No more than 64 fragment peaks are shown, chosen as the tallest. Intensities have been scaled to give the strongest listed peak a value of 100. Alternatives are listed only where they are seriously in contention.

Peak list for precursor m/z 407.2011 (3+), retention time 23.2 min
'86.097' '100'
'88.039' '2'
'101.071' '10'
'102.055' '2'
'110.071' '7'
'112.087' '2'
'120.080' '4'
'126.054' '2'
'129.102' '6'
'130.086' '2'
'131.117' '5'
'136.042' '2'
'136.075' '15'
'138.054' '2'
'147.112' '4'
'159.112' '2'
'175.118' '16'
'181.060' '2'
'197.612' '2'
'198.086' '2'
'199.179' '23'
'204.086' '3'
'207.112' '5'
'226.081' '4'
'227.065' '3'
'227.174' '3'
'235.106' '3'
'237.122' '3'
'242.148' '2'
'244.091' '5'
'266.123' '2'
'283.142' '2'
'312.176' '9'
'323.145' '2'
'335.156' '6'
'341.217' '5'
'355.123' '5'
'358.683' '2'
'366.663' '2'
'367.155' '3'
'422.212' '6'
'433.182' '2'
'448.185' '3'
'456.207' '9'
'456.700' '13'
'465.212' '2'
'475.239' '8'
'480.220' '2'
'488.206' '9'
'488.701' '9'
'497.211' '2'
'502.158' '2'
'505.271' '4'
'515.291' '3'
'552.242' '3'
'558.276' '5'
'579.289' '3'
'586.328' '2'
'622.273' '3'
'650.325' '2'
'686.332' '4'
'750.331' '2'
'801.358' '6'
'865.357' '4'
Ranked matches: {"IIQDQM[Oxidation]YHR": "99%"}
PTMs: oxidation on M6 | Elemental formula: C52H82N16O16S | Precursor mass error: -0.1 ppm | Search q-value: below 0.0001 | From protein: Glycogen debranching enzyme (AGL, A0A671UFB2) | Species: Sparus aurata | Order not fixed by the main ion series: none
Annotated peaks:
'86.097' '100' immonium L/I
'88.039' '2' immonium D
'101.071' '10' immonium Q
'102.055' '2' unknown
'110.071' '7' immonium H
'112.087' '2' immonium R-NH3
'120.080' '4' unknown
'126.054' '2' unknown
'129.102' '6' unknown
'130.086' '2' unknown
'131.117' '5' unknown
'136.042' '2' unknown
'136.075' '15' immonium Y
'138.054' '2' unknown
'147.112' '4' unknown
'159.112' '2' unknown
'175.118' '16' y(1)
'181.060' '2' unknown
'197.612' '2' unknown
'198.086' '2' unknown
'199.179' '23' a(2)
'204.086' '3' unknown
'207.112' '5' unknown
'226.081' '4' unknown
'227.065' '3' unknown
'227.174' '3' b(2)
'235.106' '3' unknown
'237.122' '3' unknown
'242.148' '2' int IQ
'244.091' '5' int QD
'266.123' '2' unknown
'283.142' '2' unknown
'312.176' '9' y(2)
'323.145' '2' unknown
'335.156' '6' unknown
'341.217' '5' unknown
'355.123' '5' unknown
'358.683' '2' unknown
'366.663' '2' unknown
'367.155' '3' y(5)-NH3²⁺
'422.212' '6' unknown
'433.182' '2' y(6)²⁺
'448.185' '3' unknown
'456.207' '9' unknown
'456.700' '13' unknown
'465.212' '2' y(7)-CH4SO²⁺
'475.239' '8' y(3)
'480.220' '2' unknown
'488.206' '9' y(7)-H2O²⁺
'488.701' '9' y(7)-NH3²⁺
'497.211' '2' y(7)²⁺
'502.158' '2' unknown
'505.271' '4' unknown
'515.291' '3' unknown
'552.242' '3' unknown
'558.276' '5' y(4)-CH4SO
'579.289' '3' unknown
'586.328' '2' unknown
'622.273' '3' y(4)
'650.325' '2' unknown
'686.332' '4' y(5)-CH4SO
'750.331' '2' y(5)
'801.358' '6' y(6)-CH4SO
'865.357' '4' y(6)

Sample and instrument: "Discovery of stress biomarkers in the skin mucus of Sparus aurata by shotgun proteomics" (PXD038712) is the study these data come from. Source species: Sparus aurata. Peptides were produced with trypsin as the protease. Instrument: Q Exactive.